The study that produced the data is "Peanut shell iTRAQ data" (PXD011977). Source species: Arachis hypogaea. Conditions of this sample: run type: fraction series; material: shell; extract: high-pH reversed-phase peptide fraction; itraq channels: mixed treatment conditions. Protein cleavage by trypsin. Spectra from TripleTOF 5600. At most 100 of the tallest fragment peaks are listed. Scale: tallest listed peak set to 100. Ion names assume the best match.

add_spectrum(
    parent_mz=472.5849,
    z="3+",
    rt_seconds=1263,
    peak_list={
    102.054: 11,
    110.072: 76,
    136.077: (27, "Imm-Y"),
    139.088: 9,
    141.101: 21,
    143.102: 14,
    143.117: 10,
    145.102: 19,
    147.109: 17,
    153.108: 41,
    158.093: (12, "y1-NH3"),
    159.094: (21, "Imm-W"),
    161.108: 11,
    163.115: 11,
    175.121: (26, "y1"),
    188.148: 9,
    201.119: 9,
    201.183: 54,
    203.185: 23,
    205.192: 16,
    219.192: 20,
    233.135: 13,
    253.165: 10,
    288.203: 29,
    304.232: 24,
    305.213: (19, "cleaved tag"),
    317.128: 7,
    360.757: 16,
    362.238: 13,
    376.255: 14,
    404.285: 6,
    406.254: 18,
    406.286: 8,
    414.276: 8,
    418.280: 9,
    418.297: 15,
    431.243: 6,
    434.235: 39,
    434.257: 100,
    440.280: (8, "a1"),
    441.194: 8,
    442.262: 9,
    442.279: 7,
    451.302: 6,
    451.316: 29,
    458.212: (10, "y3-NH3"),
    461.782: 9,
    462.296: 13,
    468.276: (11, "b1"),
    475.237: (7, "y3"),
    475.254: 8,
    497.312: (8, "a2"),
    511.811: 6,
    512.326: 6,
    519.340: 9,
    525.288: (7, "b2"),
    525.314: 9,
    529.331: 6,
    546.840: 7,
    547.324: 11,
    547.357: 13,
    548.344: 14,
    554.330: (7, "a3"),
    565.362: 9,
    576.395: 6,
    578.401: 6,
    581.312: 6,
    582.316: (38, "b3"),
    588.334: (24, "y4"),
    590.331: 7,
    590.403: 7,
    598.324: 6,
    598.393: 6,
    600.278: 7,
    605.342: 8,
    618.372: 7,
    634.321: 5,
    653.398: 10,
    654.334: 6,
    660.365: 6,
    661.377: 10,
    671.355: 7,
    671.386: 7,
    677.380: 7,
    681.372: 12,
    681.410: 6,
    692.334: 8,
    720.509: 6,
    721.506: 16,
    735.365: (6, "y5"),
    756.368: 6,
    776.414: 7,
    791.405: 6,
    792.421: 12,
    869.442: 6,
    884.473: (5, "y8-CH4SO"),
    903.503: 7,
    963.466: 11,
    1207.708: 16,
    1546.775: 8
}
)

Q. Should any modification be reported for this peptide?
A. Yes, the peptide has an iTRAQ 8-plex tag on the N-terminus and oxidation on M5.

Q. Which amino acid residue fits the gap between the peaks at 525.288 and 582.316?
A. The difference is 57.028, which corresponds to glycine (G), residue mass 57.021.

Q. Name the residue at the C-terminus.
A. R, that is, arginine.

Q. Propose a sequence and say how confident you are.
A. (itraq8)-YGGVM(ox)LWNR 99%

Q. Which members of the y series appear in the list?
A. y1, y3, y4 and y5.

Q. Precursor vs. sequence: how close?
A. Taking 472.5851 as the calculated m/z, the error equals -0.4 ppm.

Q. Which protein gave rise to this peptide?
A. Acidic endochitinase (Ahy_A02g009836, A0A445EI68), residues 278 to 286; the same sequence is also encoded elsewhere (other genes: 1).

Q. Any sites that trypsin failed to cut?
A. None present.